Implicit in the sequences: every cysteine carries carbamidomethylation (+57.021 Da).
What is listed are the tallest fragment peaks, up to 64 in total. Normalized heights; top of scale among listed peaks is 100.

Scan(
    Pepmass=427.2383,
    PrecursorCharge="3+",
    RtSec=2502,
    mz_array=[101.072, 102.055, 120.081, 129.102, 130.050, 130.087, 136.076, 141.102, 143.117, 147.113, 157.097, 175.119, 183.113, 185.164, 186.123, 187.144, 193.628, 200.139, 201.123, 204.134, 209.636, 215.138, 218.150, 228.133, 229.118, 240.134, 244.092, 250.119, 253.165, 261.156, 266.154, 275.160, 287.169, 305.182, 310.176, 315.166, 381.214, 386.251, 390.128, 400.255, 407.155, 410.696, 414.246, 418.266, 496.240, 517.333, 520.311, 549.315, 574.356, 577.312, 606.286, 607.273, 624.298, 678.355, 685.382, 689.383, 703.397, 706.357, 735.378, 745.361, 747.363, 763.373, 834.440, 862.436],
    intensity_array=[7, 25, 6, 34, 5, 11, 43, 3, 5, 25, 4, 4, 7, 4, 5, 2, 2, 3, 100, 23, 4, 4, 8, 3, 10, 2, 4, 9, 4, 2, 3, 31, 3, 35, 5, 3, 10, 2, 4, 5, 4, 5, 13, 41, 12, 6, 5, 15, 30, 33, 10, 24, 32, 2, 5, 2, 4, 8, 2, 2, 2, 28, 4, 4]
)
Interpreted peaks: y1+ +K = 147.113; y2+ +G = 204.134; y3+ +T = 305.182; y4+ +L = 418.266; y4++ = 209.636; y5+ +V = 517.333; y6+ +G = 574.356; y7+ +E = 703.397; b4+ = 414.246; b5+ +Y = 577.312; b6+ +E = 706.357; b7+ +G = 763.373; b8+ +V = 862.436; y1-H2O+ = 129.102; y1-NH3+ = 130.087; y2-H2O+ = 186.123; y3-H2O+ = 287.169; y4-H2O+ = 400.255; y4-NH3++ = 201.123; y7-H2O+ = 685.382; b2-NH3+ = 253.165; b7-H2O+ = 745.361; a4+ = 386.251; a5+ = 549.315; a6+ = 678.355; a7+ = 735.378; int(GV) = 157.097; int(LT-CO) = 187.144; int(LT) = 215.138; imm. E = 102.055; imm. Y = 136.076
Best match: IRGSYEGVLTGK (0.99)
Modified residues: none; Elemental formula: C56H94N16O18; Calculated mass: 1278.6932 Da; Observed mass: 1278.693 Da

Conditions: Proteins were subjected to digestion with trypsin.